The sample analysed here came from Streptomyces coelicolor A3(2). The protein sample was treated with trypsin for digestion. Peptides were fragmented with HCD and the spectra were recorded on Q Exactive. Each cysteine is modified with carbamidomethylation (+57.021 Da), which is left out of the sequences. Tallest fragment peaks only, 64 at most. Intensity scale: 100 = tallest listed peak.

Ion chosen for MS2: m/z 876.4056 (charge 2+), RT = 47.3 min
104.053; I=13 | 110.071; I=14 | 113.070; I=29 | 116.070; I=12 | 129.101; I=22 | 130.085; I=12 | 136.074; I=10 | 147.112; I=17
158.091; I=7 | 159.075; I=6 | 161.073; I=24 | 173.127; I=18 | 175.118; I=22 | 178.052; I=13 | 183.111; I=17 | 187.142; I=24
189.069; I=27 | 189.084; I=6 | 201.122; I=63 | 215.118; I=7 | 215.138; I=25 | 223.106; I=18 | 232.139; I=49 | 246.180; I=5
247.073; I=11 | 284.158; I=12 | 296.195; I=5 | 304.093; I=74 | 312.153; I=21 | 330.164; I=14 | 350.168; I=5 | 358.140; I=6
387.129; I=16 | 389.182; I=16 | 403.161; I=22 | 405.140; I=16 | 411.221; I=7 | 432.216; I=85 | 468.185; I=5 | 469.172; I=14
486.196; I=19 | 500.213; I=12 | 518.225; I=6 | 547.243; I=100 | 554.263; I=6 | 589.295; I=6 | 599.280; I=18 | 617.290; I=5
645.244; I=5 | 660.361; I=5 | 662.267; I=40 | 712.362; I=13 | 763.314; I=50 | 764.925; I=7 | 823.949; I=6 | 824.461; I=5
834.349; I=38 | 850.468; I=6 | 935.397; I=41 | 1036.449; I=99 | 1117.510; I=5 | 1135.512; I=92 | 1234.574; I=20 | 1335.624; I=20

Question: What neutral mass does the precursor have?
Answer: Neutral mass = 2 × (m/z − 1.00728) = 1750.797 Da.

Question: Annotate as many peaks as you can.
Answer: 175.118 (y1), 232.139 (y2), 432.216 (y4), 547.243 (y5), 662.267 (y6), 763.314 (y7), 834.349 (y8), 935.397 (y9), 1036.449 (y10), 1135.512 (y11), 1234.574 (y12), 1335.624 (y13), 189.069 (b2), 304.093 (b3), 518.225 (b5), 617.290 (b6), 158.091 (y1-NH3), 645.244 (y6-NH3), 1117.510 (y11-H2O), 500.213 (b5-H2O), 599.280 (b6-H2O), 161.073 (a2), 589.295 (a6), 173.127 (int TV-CO), 183.111 (int TV-H2O), 187.142 (int IT-CO), 201.122 (int TV), 215.138 (int IT), 247.073 (int MD), 312.153 (int DIT-H2O), 330.164 (int DIT), 104.053 (immonium M)

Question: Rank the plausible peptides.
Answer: {"GMDITVVTTATN[+0.9840]DAEGR": "99%"}

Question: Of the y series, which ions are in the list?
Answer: y1, y2, y4, y5, y6, y7, y8, y9, y10, y11, y12 and y13.

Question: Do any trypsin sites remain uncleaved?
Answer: Zero.

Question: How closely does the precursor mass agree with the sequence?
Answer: Using the theoretical m/z of 876.4094, one obtains an error of -4.4 ppm.